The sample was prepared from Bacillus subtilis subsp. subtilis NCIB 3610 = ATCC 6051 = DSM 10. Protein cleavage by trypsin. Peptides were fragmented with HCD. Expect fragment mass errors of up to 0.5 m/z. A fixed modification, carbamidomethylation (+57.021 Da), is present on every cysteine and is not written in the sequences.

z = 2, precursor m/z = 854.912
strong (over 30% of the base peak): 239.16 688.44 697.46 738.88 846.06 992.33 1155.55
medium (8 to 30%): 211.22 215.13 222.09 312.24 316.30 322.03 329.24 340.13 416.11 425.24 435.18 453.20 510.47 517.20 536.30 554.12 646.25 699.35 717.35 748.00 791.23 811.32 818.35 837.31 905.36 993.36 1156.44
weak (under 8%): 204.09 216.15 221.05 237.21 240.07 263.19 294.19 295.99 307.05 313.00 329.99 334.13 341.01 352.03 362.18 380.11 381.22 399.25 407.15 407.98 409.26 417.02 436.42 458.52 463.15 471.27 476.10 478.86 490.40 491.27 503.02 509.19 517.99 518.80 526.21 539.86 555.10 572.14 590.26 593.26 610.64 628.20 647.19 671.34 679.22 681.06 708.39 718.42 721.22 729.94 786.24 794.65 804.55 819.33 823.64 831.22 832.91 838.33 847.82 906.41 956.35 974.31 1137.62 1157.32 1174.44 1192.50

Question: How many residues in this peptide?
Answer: Peptide length = 16 residues.

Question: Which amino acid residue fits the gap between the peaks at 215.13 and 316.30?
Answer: The step is 101.17; threonine (T) has residue mass 101.05 and matches it.

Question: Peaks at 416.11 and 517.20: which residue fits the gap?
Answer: Gap 101.09: threonine (T), residue mass 101.05.

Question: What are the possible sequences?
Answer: TITHTYSSTAETSPGR
Confidence: 99%

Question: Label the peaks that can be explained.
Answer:
215.13: b2
312.24: y3-NH3
316.30: b3
329.24: y3
416.11: y4
417.02: y4 iso1
425.24: a4
435.18: b4-H2O
453.20: b4
517.20: y5
526.21: a5
536.30: b5-H2O
554.12: b5
555.10: b5 iso1
628.20: y6-H2O
646.25: y6
647.19: y6 iso1
688.44: y13-H2O++
697.46: y13++
699.35: b6-H2O or y7-H2O
717.35: y7 or b6
748.00: y14++
786.24: b7-H2O
818.35: y8
819.33: y8 iso1
846.06: p-H2O++
905.36: y9
906.41: y9 iso1
992.33: y10
993.36: y10 iso1
1155.55: y11
1156.44: y11 iso1
1174.44: b11-H2O
1192.50: b11